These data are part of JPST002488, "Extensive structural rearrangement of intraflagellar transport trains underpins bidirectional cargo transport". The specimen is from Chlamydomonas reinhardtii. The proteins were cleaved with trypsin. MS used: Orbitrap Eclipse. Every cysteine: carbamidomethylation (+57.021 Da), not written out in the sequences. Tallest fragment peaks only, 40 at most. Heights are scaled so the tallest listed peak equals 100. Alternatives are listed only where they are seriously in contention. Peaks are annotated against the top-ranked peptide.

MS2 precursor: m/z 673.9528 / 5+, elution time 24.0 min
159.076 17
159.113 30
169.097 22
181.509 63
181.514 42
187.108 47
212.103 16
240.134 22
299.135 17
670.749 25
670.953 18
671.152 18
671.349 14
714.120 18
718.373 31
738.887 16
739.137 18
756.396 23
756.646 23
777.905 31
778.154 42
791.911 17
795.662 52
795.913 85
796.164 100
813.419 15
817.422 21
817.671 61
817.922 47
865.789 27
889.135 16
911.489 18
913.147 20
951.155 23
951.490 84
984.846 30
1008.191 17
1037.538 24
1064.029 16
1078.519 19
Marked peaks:
mz,ion
718.37,y6
1078.52,y9 +TCV
889.14,y24^3+
951.16,y26^3+ +DA
187.11,b2 +VS
169.10,b2-18
240.13,b3-18
159.11,a2
Top hit: VSASAVDAAGLVAKPGRDCIHLVTCVSNELQK (0.60)
Neutral mass: 3364.728 Da